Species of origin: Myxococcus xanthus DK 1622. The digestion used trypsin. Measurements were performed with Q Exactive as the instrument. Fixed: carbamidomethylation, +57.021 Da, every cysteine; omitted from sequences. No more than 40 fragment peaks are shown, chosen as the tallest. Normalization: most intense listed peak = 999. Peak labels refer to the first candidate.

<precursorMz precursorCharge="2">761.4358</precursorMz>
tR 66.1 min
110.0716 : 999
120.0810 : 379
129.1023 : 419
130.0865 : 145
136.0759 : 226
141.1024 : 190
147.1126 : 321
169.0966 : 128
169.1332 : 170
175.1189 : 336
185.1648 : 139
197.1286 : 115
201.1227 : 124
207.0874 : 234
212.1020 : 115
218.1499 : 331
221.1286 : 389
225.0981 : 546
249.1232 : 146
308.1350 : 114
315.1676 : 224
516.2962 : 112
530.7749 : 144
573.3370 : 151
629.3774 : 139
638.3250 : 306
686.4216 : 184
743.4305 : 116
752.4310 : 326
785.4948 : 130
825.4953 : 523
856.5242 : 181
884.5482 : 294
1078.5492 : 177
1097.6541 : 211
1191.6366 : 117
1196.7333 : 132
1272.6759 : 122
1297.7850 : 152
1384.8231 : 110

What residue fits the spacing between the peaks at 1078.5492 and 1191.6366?
A gap of 113.0874 fits leucine or isoleucine (L/I), residue mass 113.0841.

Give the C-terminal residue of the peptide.
It is lysine (K).

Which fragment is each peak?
{"immonium H": 110.0716, "y1-H2O": 129.1023, "y1-NH3": 130.0865, "y1": 147.1126, "int VP-CO": 169.1332, "int VP": 197.1286, "y2-NH3": 201.1227, "b2-H2O": 207.0874, "y2": 218.1499, "b2": 225.0981, "b3-H2O": 308.1350, "int TVGG": 315.1676, "b11-H2O++": 530.7749, "b7": 638.3250, "p-H2O++": 752.4310, "y8": 884.5482, "b11": 1078.5492, "y11": 1097.6541, "b12": 1191.6366, "y12": 1196.7333, "y13": 1297.7850}

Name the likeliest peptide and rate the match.
HSTVGGVPLTELIAK
Confidence: near certain
Also possible: none found

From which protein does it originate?
Malate dehydrogenase (mdh, Q6ZZC6), residues 191 to 205.

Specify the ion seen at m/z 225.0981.
That peak, m/z 225.0981, is b2: the first 2 residues (HS), charge 1+.

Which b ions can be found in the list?
b2, b7, b11 and b12.